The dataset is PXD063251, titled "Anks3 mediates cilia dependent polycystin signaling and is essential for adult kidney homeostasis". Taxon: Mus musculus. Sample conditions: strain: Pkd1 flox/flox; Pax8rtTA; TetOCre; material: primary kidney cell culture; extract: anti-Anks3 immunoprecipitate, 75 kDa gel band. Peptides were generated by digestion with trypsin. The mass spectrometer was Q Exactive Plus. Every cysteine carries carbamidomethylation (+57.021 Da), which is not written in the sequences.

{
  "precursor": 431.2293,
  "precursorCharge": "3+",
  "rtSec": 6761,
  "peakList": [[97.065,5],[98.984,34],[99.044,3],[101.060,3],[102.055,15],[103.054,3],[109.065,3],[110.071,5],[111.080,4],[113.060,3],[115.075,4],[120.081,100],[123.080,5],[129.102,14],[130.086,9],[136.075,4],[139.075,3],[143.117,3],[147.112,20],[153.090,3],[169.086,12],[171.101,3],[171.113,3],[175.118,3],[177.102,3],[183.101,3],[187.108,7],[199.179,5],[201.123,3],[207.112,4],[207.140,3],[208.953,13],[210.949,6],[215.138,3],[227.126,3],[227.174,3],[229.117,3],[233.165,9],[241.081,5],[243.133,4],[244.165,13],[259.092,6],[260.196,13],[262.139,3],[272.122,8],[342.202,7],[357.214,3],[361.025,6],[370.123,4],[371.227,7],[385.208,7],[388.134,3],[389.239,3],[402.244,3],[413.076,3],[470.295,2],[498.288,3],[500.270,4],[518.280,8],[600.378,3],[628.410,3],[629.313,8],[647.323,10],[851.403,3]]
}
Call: ILDVGFEEELK [secure]
Mods: none
Precursor error: -3.6 ppm
Bond coverage: 9 of 10
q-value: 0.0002
Peak annotations: 102.055 is immonium E | 120.081 is immonium F | 129.102 is y1-H2O | 130.086 is y1-NH3 | 147.112 is y1 | 199.179 is a2 | 201.123 is int LD-CO | 215.138 is int EL-CO | 227.174 is b2 | 229.117 is int LD | 241.081 is int EE-H2O | 243.133 is int EL | 259.092 is int EE | 260.196 is y2 | 272.122 is int DVG | 342.202 is b3 | 370.123 is int EEE-H2O | 371.227 is y3-H2O | 385.208 is int LDVG | 388.134 is int EEE | 389.239 is y3 | 470.295 is a5 | 498.288 is b5 | 500.270 is y4-H2O | 518.280 is y4 | 629.313 is y5-H2O | 647.323 is y5 | 851.403 is y7